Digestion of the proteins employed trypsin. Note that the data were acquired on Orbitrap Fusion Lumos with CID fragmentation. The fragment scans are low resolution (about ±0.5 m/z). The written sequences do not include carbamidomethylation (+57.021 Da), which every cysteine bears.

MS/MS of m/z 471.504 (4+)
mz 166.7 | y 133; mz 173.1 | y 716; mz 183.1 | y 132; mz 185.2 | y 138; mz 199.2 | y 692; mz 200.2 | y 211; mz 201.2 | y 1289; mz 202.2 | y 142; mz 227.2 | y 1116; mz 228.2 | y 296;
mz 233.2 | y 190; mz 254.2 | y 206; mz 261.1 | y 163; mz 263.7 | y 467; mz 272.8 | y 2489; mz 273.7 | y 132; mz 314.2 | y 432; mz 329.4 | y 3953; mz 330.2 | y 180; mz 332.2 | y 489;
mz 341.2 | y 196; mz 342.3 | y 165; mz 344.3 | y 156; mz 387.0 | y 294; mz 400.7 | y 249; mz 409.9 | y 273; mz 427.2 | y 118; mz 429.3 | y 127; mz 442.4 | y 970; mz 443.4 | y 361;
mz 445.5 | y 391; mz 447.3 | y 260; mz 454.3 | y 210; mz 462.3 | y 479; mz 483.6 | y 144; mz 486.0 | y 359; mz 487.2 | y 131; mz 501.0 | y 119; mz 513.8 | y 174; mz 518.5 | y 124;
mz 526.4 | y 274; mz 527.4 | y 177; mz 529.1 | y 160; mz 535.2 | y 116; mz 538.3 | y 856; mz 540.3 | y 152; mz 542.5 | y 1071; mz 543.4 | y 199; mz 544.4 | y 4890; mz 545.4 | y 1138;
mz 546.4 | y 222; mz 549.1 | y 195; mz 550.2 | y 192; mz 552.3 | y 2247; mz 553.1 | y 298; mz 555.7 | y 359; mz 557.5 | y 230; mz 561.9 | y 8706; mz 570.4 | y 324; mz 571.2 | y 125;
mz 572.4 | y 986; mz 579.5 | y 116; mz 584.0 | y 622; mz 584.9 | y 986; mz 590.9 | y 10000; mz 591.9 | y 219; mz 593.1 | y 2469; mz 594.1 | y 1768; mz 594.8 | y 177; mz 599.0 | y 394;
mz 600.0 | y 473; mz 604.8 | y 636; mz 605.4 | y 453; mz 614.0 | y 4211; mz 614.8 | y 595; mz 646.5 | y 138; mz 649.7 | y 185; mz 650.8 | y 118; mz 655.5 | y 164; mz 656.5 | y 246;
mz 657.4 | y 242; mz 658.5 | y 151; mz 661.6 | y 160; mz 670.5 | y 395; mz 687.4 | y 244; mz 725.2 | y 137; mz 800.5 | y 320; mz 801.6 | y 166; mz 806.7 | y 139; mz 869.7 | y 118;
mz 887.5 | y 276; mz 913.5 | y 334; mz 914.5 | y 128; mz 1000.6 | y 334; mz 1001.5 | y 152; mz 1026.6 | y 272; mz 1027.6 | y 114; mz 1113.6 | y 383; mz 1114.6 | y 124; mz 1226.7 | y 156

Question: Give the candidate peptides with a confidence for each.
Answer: ISAYDHILSPEIPDKGK (99%)

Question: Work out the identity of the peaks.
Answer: 332.2 [y3], 447.3 [y4], 544.4 [y5], 272.8 [y5++], 329.4 [y6++], 442.4 [y8++], 486.0 [y9++], 542.5 [y10++], 599.0 [y11++], 538.3 [y14+++], 561.9 [y15+++], 590.9 [y16+++], 201.2 [b2], 687.4 [b6], 800.5 [b7], 400.7 [b7++], 913.5 [b8], 1000.6 [b9], 614.0 [b11++], 670.5 [b12++], 314.2 [y3-H2O], 526.4 [y5-H2O], 254.2 [b3-H2O], 173.1 [a2], 545.4 [y5 isotope], 801.6 [b7 isotope], 914.5 [b8 isotope], 1001.5 [b9 isotope]

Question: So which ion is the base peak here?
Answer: Identity of m/z 590.9: y16+++ - the last 16 residues (SAYDHILSPEIPDKGK), charge 3+.

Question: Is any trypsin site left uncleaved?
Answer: 1 found, after K15.

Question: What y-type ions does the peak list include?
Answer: y3, y4, y5, y6, y8, y9, y10, y11, y14, y15 and y16.

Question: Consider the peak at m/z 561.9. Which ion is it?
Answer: Identity of m/z 561.9: y15+++ - the last 15 residues (AYDHILSPEIPDKGK), charge 3+.